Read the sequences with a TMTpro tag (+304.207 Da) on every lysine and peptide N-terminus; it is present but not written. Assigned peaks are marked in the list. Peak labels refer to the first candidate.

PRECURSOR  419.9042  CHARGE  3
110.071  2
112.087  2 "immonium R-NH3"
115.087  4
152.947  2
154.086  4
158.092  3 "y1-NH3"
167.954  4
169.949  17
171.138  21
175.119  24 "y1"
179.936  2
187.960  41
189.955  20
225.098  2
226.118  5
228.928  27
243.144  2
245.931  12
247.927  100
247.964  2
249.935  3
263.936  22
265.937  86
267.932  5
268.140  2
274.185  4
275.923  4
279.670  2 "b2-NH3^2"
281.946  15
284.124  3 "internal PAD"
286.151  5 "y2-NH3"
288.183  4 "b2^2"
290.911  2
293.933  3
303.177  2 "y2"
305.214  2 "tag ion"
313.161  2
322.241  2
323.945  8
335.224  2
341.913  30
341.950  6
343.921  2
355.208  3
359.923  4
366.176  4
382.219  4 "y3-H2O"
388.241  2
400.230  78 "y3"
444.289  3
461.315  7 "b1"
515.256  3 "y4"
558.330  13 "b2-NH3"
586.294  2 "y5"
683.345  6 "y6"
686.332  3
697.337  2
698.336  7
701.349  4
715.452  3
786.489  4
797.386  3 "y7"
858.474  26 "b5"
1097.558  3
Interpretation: RNPADPQR
Confidence: almost certain, 99%
Mods: only the fixed ones
Chemical formula: C46[13C]7H89N17[15N]2O16
Calculated mass: 1256.6910 Da
Share of listed intensity explained: 27%
Bonds covered: 7 of 7
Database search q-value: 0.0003
Species: Mus musculus
Observed mass: 1256.691 Da
Order taken from the database: none

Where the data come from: Origin (species): Mus musculus. Sample conditions: strain: C57BL/6J; genotype: wild type; mixed in run: ages 6, 15, 24 and 30 months. Protein cleavage by trypsin. Measurements were performed with Orbitrap Fusion Lumos as the instrument.